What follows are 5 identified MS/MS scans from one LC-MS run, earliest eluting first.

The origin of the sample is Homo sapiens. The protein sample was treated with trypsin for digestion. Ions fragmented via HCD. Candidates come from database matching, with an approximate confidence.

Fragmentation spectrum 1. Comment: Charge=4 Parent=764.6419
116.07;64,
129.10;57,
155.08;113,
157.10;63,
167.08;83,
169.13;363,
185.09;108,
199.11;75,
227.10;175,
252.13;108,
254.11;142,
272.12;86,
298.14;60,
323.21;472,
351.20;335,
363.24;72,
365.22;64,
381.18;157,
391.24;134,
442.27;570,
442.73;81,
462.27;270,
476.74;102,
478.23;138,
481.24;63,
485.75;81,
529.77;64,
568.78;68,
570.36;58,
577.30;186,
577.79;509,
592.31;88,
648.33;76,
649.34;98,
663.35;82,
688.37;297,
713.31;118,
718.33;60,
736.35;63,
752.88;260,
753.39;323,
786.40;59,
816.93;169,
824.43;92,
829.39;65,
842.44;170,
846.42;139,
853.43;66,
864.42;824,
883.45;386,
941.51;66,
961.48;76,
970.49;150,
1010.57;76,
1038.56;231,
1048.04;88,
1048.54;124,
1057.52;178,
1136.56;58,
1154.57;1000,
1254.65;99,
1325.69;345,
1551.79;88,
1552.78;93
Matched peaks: [(1154.57, "y11"), (864.42, "b9"), (442.27, "y4"), (577.79, "y11²⁺"), (883.45, "y8"), (1325.69, "b14"), (351.20, "int. PGPV"), (753.39, "y15²⁺ 13C"), (462.27, "int. PPPVA"), (752.88, "y15²⁺"), (577.30, "int. PEPGPV"), (1057.52, "y10"), (227.10, "int. PE"), (381.18, "int. PEPG"), (970.49, "y9"), (254.11, "int. PSS-H2O"), (846.42, "b9-H2O"), (478.23, "int. PEPGP"), (391.24, "int. PPPV"), (1048.54, "y21²⁺ 13C"), (155.08, "int. PG"), (185.09, "int. PS"), (252.13, "int. PGP"), (476.74, "y9-H2O²⁺"), (1254.65, "b13"), (649.34, "b7"), (1048.04, "y21²⁺"), (1551.79, "b16"), (592.31, "b6"), (272.12, "int. PSS"), (167.08, "int. PS-H2O"), (663.35, "b14²⁺"), (485.75, "y9²⁺"), (961.48, "b10"), (199.11, "int. PT"), (568.78, "y11-H2O²⁺"), (853.43, "b18²⁺"), (529.77, "b11²⁺"), (365.22, "int. PPVA"), (116.07, "y2-NH3²⁺"), (157.10, "int. VG"), (481.24, "b10²⁺"), (298.14, "int. APE"), (786.40, "y7"), (1136.56, "y11-H2O"), (129.10, "y1-H2O")]
Candidate sequences:
* KYGGSVGSQPPPVAPEPGPVPSSPSQEPPTK - 99%

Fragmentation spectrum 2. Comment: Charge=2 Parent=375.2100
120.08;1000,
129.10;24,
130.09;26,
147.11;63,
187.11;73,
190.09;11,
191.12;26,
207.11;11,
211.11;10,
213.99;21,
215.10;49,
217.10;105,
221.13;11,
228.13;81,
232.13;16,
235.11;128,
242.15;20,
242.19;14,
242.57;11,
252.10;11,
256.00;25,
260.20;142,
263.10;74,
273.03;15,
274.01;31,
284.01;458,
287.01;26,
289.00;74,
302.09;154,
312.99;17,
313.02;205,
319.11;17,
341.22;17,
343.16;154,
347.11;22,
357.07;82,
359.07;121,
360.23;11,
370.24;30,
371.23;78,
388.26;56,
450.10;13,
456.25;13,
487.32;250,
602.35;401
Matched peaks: [(120.08, "immonium F"), (602.35, "y5"), (487.32, "y4"), (343.16, "int. DVQ"), (260.20, "y2"), (235.11, "a2"), (228.13, "int. VQ"), (371.23, "y3-NH3"), (263.10, "b2"), (187.11, "int. DV-CO"), (147.11, "y1"), (388.26, "y3"), (215.10, "int. DV"), (370.24, "y3-H2O"), (130.09, "y1-NH3"), (129.10, "y1-H2O"), (242.15, "int. QL"), (341.22, "int. VQL"), (242.19, "y2-H2O")]
Candidate sequences:
* FDVQLK - 90%

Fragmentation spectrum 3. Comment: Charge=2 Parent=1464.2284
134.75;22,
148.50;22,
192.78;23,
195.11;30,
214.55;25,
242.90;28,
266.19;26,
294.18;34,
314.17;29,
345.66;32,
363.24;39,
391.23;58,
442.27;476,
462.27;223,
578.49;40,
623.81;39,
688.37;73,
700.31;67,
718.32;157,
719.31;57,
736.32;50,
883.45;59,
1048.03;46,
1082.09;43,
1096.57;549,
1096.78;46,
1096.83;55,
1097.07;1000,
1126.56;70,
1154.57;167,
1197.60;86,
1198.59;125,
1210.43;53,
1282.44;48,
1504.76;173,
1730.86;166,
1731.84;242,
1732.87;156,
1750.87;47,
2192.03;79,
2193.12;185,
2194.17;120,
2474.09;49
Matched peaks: [(1097.07, "y22²⁺ 13C"), (1096.57, "y22²⁺"), (442.27, "y4"), (462.27, "int. PPPVA"), (1504.76, "y15"), (1154.57, "y11"), (1730.86, "y17"), (718.32, "b8-H2O"), (1197.60, "b13"), (1126.56, "b12"), (883.45, "y8"), (391.23, "int. PPPV"), (719.31, "b8-NH3"), (736.32, "b8"), (1048.03, "y21²⁺"), (294.18, "int. PPV"), (195.11, "int. PP")]
Candidate sequences:
* YGGSVGSQPPPVAPEPGPVPSSPSQEPPTK - 90%

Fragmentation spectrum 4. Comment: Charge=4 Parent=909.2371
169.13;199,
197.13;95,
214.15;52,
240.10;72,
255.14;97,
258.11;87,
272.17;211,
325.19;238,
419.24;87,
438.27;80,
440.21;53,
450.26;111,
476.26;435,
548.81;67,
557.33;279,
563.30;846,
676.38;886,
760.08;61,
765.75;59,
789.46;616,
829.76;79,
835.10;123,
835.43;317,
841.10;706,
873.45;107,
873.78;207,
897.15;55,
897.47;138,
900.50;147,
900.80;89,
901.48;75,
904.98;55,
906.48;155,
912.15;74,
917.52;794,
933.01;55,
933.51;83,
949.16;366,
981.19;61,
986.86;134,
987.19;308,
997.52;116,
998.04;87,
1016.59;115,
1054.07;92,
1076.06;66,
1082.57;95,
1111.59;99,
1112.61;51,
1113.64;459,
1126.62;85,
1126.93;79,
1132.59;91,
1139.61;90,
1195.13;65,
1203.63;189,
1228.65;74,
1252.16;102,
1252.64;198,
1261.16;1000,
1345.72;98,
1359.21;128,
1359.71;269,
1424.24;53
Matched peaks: [(1261.16, "b23²⁺"), (676.38, "y6"), (563.30, "y5"), (917.52, "y8"), (841.10, "b23³⁺"), (789.46, "y7"), (1113.64, "y10"), (476.26, "y4"), (949.16, "b26³⁺"), (987.19, "b27³⁺ 13C"), (557.33, "y10²⁺"), (1359.71, "b25²⁺ 13C"), (325.19, "int. PVQ"), (272.17, "y2"), (873.78, "b24³⁺ 13C"), (169.13, "int. PV-CO"), (1252.64, "b23-NH3²⁺"), (1203.63, "b22²⁺"), (906.48, "b25³⁺"), (900.50, "y8-NH3"), (986.86, "b27³⁺"), (1359.21, "b25²⁺"), (997.52, "b17²⁺"), (1016.59, "y9"), (450.26, "y8-H2O²⁺"), (873.45, "b24³⁺"), (255.14, "y2-NH3"), (197.13, "int. PV"), (1082.57, "b19²⁺"), (1054.07, "b18²⁺"), (1139.61, "b21²⁺"), (258.11, "b2"), (419.24, "y3"), (1126.62, "b10-NH3"), (933.51, "b16²⁺ 13C"), (438.27, "int. PVQL"), (1228.65, "y11"), (240.10, "b2-H2O"), (548.81, "y10-NH3²⁺"), (1195.13, "b22-NH3²⁺"), (760.08, "b21³⁺"), (933.01, "b16²⁺"), (904.98, "prec-NH3⁴⁺"), (440.21, "int. QDPV")]
Candidate sequences:
* EQLAAVRLYVELHRGEELGGGQDPVQLLSGFPR - 99%

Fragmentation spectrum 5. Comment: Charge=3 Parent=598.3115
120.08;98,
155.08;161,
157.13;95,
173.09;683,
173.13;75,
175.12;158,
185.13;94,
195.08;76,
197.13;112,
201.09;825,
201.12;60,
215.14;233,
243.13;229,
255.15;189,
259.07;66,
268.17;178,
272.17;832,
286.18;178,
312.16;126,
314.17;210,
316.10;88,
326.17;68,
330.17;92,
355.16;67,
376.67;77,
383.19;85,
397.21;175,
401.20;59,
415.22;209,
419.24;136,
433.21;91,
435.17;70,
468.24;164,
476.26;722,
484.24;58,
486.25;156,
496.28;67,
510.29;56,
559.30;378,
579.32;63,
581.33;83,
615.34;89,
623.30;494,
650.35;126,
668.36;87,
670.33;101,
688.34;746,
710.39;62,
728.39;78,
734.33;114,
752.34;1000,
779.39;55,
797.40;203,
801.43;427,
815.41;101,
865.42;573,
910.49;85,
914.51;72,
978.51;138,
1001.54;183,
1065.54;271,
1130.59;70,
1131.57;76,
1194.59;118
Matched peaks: [(752.34, "y6"), (272.17, "y2"), (201.09, "b2"), (688.34, "y6-CH4SO"), (476.26, "y4"), (173.09, "a2"), (865.42, "y7"), (623.30, "y5"), (801.43, "y7-CH4SO"), (559.30, "y5-CH4SO"), (1065.54, "y9"), (215.14, "int. LT"), (243.13, "int. EL"), (314.17, "b3"), (415.22, "b4"), (797.40, "b8-H2O"), (255.15, "y2-NH3"), (1001.54, "y9-CH4SO"), (286.18, "a3"), (397.21, "b4-H2O"), (468.24, "b5-H2O"), (175.12, "y1"), (486.25, "b5"), (978.51, "y8"), (419.24, "y3"), (312.16, "y5²⁺"), (1194.59, "y10"), (734.33, "y6-H2O"), (197.13, "int. LT-H2O"), (815.41, "b8"), (120.08, "immonium F"), (157.13, "int. AL-CO"), (185.13, "int. AL"), (330.17, "int. LES"), (433.21, "y7²⁺"), (910.49, "b9-H2O"), (581.33, "b6-H2O"), (728.39, "b7"), (376.67, "y6²⁺"), (173.13, "int. SL-CO"), (914.51, "y8-CH4SO"), (1130.59, "y10-CH4SO"), (201.12, "int. SL"), (401.20, "int. ALES")]
Candidate sequences:
* AELTALESLIEM(ox)GFPR - 99%